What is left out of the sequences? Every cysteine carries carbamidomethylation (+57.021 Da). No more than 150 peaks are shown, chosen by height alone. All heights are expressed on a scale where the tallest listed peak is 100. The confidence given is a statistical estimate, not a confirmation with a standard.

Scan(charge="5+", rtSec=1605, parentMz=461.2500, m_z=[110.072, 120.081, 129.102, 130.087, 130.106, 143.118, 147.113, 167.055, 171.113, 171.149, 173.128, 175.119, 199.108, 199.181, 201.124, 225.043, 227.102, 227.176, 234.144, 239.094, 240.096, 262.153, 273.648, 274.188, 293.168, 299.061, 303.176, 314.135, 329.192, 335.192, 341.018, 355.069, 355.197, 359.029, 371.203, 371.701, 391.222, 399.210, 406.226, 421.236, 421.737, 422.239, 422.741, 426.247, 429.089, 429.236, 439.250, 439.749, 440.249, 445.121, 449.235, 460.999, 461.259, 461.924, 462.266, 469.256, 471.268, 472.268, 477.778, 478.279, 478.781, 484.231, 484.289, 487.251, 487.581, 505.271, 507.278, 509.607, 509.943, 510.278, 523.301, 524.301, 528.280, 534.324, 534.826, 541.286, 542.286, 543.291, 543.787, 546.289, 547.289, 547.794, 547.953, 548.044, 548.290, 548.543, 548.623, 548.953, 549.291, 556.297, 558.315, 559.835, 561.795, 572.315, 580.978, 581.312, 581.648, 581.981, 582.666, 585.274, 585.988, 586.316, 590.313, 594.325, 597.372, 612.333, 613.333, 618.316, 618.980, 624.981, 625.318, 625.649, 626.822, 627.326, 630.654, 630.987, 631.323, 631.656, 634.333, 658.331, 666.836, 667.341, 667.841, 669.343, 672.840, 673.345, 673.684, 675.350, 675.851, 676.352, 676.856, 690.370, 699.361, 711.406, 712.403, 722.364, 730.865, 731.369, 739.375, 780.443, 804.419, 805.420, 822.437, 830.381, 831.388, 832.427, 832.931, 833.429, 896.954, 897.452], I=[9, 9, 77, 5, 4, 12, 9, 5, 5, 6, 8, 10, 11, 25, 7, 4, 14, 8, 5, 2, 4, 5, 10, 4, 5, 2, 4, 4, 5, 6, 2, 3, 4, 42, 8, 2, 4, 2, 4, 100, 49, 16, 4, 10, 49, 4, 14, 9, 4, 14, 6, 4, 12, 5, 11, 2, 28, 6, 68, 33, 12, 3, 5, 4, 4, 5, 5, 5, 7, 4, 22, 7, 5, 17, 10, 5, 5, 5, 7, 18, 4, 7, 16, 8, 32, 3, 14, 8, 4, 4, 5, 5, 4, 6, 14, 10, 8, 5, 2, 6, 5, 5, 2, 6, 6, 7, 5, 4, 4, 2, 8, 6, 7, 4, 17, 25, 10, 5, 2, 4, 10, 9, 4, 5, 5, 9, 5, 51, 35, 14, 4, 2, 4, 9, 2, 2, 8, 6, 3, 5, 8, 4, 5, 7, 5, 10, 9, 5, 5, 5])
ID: LGIKPESVQPHRPTTNPNTSK isolated at M+1
How sure: 90%
Modified residues: none
Calculated monoisotopic mass: 2300.2237 Da
Intensity explained: 31%
Cleavages seen: 13 of 20
Source protein: Cysteine and glycine-rich protein 2 (CSRP2, Q16527)
Location: 88-108
Taxon: Homo sapiens
Residues the ladder does not order: L1-G2, S7-V8, H11-N16
What each peak is:
| m/z | ion |
|---|---|
| 110.072 | Imm-H |
| 129.102 | y1-H2O |
| 130.087 | y1-NH3 |
| 130.106 | y1-H2O 13C |
| 143.118 | a2 |
| 147.113 | y1 |
| 171.113 | b2 |
| 234.144 | y2 |
| 273.648 | y5^2+ |
| 314.135 | PES internal |
| 335.192 | y3 |
| 355.197 | KPE internal |
| 391.222 | PHR internal |
| 449.235 | y4 |
| 528.280 | y5-H2O |
| 546.289 | y5 |
| 547.289 | y5 13C |
| 585.988 | b16^3+ |
| 618.316 | y11-NH3^2+ |
| 626.822 | y11^2+ |
| 627.326 | y11^2+ 13C |
| 630.654 | y17^3+ |
| 630.987 | y17^3+ 13C |
| 631.323 | y17^3+ 13C2 |
| 631.656 | y17^3+ 13C3 |
| 666.836 | y12-NH3^2+ |
| 667.341 | y12-NH3^2+ 13C |
| 667.841 | y12-NH3^2+ 13C2 |
| 673.345 | y18^3+ |
| 673.684 | y18^3+ 13C |
| 675.350 | y12^2+ |
| 675.851 | y12^2+ 13C |
| 676.352 | y12^2+ 13C2 |
| 676.856 | y12^2+ 13C3 |
| 690.370 | PHRPTT internal |
| 711.406 | b13-H2O^2+ |
| 730.865 | y13-NH3^2+ |
| 731.369 | y13-NH3^2+ 13C |
| 739.375 | y13^2+ |
| 832.427 | y15^2+ |
| 832.931 | y15^2+ 13C |
| 833.429 | y15^2+ 13C2 |
| 896.954 | y16^2+ |
| 897.452 | y16^2+ 13C |

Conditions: The specimen is from Homo sapiens. Protease: trypsin. Peptide fragmentation: HCD.